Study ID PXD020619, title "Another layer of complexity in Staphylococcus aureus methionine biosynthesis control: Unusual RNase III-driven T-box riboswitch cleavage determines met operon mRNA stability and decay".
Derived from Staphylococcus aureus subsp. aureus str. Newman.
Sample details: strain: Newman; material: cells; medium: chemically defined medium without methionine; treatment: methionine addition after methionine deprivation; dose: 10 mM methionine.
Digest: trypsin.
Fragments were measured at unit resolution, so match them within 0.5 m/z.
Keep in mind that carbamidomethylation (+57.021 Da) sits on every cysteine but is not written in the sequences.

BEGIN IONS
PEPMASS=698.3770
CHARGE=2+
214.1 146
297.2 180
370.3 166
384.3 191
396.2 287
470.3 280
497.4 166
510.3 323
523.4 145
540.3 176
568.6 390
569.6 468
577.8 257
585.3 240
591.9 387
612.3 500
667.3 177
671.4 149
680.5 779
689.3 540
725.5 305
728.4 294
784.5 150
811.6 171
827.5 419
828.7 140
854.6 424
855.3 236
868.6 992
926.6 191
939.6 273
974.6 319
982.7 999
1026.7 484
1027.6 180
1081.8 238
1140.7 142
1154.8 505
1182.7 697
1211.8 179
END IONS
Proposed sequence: NVTVQELDLQAR[+10.0083]
Assignment confidence: 0.99
Alternatives: none close
Modified residues: a heavy SILAC label on R12
Backbone bonds with an ion: 10 of 11
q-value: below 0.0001
Protein match: Enterotoxin type A (sea, A0A0H3KHN8)
Location: 173-184
Neutral mass: 1394.739 Da
Order not shown by the fragments: N1-V2
Annotation: 214.1 = b2 | 297.2 = b3-H2O | 384.3 = y3 | 396.2 = b4-H2O | 497.4 = y4 | 591.9 = y10²⁺ | 612.3 = y5 | 671.4 = b6 | 689.3 = precursor-H2O²⁺ | 725.5 = y6 | 784.5 = b7 | 854.6 = y7 | 982.7 = y8 | 1081.8 = y9 | 1140.7 = b10 | 1182.7 = y10 | 1211.8 = b11